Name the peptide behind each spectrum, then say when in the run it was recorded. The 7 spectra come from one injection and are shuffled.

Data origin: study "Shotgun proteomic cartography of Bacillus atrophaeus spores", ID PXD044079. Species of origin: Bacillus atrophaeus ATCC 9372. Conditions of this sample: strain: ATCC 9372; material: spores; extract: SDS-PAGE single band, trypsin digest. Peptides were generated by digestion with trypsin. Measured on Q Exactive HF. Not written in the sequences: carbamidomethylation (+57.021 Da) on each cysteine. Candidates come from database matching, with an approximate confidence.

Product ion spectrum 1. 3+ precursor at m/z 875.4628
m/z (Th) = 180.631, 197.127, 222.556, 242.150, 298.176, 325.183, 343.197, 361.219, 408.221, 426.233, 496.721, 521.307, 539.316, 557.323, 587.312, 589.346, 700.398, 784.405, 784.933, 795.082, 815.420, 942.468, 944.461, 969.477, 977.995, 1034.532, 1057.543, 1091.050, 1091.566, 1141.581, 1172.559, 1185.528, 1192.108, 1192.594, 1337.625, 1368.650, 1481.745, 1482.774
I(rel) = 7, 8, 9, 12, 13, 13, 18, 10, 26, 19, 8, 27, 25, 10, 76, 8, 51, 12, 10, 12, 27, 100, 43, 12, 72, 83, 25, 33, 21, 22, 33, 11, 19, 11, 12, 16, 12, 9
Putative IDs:
1. AGLTTIIAPKDNEKDIEDIPESVR - secure, 99%
Fragment assignments: 361.219 y_3, 587.312 y_5, 700.398 y_6, 815.420 y_7, 408.221 y_7++, 944.461 y_8, 1057.543 y_9, 1172.559 y_10, 942.468 y_16++, 977.995 y_17++, 1034.532 y_18++, 1141.581 y_20++, 1192.108 y_21++, 795.082 y_21+++, 242.150 b_3, 343.197 b_4, 557.323 b_6, 784.405 b_15++, 969.477 y_17-NH3++, 325.183 b_4-H2O, 426.233 b_5-H2O, 539.316 b_6-H2O
tR = 90.2 min

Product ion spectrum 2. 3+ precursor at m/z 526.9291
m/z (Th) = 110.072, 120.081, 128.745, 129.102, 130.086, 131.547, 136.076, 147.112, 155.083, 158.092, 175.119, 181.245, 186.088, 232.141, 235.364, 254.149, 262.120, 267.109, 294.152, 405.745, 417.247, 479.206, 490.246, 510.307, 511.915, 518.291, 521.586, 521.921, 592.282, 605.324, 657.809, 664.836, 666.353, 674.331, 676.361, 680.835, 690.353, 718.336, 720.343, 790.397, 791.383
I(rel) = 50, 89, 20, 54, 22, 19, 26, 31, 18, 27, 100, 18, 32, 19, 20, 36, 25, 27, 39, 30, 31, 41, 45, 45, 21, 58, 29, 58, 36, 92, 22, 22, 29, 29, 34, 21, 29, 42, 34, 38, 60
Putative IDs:
1. MRTTPMANASTIER - secure, 99%
Fragment assignments: 175.119 y_1, 417.247 y_3, 518.291 y_4, 605.324 y_5, 676.361 y_6, 790.397 y_7, 490.246 b_4, 294.152 b_5++, 718.336 b_6, 158.092 y_1-NH3
Probably co-isolated: FNAQLSCGR, charge 2, m/z 526.75; its peaks: 232.141 y_2, 262.120 b_2, 479.206 y_4, 592.282 y_5, 720.343 y_6, 791.383 y_7
tR = 43.2 min

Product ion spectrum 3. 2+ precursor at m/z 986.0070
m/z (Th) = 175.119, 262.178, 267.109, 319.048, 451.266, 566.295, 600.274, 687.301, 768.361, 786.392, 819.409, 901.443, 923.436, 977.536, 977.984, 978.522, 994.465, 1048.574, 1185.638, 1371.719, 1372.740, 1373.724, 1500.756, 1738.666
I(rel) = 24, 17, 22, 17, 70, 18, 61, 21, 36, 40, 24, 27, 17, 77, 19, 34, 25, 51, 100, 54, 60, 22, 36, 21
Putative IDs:
1. VAYHESVHAGQLLDYLR - secure, 99%
Fragment assignments: 175.119 y_1, 451.266 y_3, 566.295 y_4, 977.536 y_8, 1048.574 y_9, 1185.638 y_10, 1371.719 y_12, 1500.756 y_13, 819.409 y_14++, 600.274 b_5, 687.301 b_6, 786.392 b_7, 923.436 b_8, 994.465 b_9, 768.361 b_7-H2O, 267.109 internal HE
tR = 83.8 min

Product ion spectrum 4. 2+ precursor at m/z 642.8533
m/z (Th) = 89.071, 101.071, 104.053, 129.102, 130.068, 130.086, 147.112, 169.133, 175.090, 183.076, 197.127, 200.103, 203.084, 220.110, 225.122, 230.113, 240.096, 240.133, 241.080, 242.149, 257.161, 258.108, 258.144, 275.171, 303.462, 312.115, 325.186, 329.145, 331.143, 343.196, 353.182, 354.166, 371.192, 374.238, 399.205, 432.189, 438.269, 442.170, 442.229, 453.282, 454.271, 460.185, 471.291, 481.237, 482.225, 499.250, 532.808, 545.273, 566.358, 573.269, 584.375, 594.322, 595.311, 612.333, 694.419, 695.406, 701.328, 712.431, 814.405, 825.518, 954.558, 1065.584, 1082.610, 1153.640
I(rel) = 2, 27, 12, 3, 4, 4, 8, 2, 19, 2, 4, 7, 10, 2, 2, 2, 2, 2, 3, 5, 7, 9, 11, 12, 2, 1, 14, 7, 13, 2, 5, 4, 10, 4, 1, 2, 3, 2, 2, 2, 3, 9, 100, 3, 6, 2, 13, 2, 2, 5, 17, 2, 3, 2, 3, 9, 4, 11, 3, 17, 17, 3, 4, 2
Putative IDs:
1. MAQELQIPVQK - secure, 99%
Fragment assignments: 147.112 y_1, 275.171 y_2, 374.238 y_3, 471.291 y_4, 584.375 y_5, 712.431 y_6, 825.518 y_7, 954.558 y_8, 1082.610 y_9, 203.084 b_2, 331.143 b_3, 460.185 b_4, 573.269 b_5, 701.328 b_6, 814.405 b_7, 129.102 y_1-H2O, 130.086 y_1-NH3, 257.161 y_2-H2O, 258.144 y_2-NH3, 453.282 y_4-H2O, 695.406 y_6-NH3, 1065.584 y_9-NH3, 532.808 y_9-H2O++, 442.170 b_4-H2O, 175.090 a_2, 432.189 a_4, 545.273 a_5, 169.133 internal PV-CO, 197.127 internal PV, 200.103 internal AQ, 230.113 internal QE-CO, 240.096 internal QE-H2O, 242.149 internal LQ, 258.108 internal QE, 325.186 internal PVQ, 329.145 internal AQE, 353.182 internal QEL-H2O, 371.192 internal QEL, 438.269 internal QIPV, 442.229 internal AQEL, 499.250 internal QELQ, 101.071 imm Q, 104.053 imm M
tR = 71.6 min

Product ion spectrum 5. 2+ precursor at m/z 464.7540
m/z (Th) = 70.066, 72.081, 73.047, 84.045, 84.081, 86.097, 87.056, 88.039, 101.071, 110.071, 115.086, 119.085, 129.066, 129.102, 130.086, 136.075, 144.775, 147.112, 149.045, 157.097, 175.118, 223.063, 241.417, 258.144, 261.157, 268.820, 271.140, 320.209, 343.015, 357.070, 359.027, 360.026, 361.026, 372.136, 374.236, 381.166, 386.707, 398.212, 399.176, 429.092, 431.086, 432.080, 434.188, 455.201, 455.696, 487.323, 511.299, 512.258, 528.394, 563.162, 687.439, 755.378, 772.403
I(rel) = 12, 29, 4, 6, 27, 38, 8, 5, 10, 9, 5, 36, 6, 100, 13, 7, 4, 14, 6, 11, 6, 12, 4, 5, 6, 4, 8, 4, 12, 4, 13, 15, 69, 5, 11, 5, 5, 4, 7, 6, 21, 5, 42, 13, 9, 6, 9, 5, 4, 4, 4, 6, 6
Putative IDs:
1. GVNFHLNK - secure, 99%
Fragment assignments: 147.112 y_1, 261.157 y_2, 374.236 y_3, 511.299 y_4, 772.403 y_6, 386.707 y_6++, 157.097 b_2, 271.140 b_3, 130.086 y_1-NH3, 755.378 y_6-NH3, 129.102 a_2, 399.176 internal NFH, 512.258 internal NFHL, 72.081 imm V, 84.081 imm K-NH3, 86.097 imm L/I, 87.056 imm N, 110.071 imm H
tR = 39.0 min

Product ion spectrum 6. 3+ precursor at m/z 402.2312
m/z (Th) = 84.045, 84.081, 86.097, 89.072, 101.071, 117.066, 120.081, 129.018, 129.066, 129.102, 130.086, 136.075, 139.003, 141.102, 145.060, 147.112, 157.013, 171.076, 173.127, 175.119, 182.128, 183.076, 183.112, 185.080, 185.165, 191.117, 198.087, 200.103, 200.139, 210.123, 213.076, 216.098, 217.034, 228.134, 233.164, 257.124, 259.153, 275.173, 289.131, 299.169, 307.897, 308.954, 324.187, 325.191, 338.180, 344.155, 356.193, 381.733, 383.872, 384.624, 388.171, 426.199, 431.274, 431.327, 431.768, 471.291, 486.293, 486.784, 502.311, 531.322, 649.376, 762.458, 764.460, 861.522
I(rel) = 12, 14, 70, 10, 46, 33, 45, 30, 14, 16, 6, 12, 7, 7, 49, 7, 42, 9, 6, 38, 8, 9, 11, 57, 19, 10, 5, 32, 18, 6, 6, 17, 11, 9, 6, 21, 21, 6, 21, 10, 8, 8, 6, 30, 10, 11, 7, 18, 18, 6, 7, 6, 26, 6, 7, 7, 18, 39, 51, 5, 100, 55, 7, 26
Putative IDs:
1. SGAQVIFAQKR - secure, 99%
Fragment assignments: 175.119 y_1, 431.274 y_3, 502.311 y_4, 649.376 y_5, 325.191 y_5++, 762.458 y_6, 381.733 y_6++, 861.522 y_7, 145.060 b_2, 216.098 b_3, 344.155 b_4, 486.784 y_8-NH3++, 198.087 b_3-H2O, 426.199 b_5-NH3, 117.066 a_2, 129.066 internal GA, 200.103 internal AQ, 200.139 internal QV-CO, 228.134 internal QV, 257.124 internal GAQ, 299.169 internal AQV, 356.193 internal GAQV, 84.045 imm Q-NH3, 84.081 imm K-NH3, 86.097 imm L/I, 101.071 imm Q, 120.081 imm F
tR = 39.3 min

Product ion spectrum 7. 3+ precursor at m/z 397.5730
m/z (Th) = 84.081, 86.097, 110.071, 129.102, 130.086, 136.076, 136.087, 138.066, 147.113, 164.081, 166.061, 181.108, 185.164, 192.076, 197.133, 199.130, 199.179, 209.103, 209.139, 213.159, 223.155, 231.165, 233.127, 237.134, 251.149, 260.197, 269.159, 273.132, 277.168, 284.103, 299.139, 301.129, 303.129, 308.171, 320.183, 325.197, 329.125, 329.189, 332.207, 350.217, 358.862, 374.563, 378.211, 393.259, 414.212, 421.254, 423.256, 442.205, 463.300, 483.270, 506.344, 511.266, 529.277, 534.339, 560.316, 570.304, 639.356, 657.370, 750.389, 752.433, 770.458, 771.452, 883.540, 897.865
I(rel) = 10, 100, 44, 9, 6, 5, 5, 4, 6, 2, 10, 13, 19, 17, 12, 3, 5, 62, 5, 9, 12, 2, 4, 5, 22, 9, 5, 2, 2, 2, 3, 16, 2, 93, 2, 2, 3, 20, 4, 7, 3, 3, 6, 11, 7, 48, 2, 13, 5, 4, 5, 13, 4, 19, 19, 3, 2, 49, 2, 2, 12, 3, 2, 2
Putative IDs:
1. AHVILPYHLK - secure, 99%
Fragment assignments: 147.113 y_1, 260.197 y_2, 199.130 y_3++, 560.316 y_4, 657.370 y_5, 329.189 y_5++, 770.458 y_6, 883.540 y_7, 209.103 b_2, 308.171 b_3, 421.254 b_4, 534.339 b_5, 129.102 y_1-H2O, 130.086 y_1-NH3, 181.108 a_2, 393.259 a_4, 506.344 a_5, 185.164 internal VI-CO, 209.139 internal HV-CO, 213.159 internal VI, 223.155 internal HL-CO, 237.134 internal HV, 251.149 internal HL, 273.132 internal YH-CO, 301.129 internal YH, 350.217 internal HVI, 414.212 internal YHL, 463.300 internal HVIL, 511.266 internal LPYH, 84.081 imm K-NH3, 86.097 imm L/I, 110.071 imm H, 136.076 imm Y
tR = 51.3 min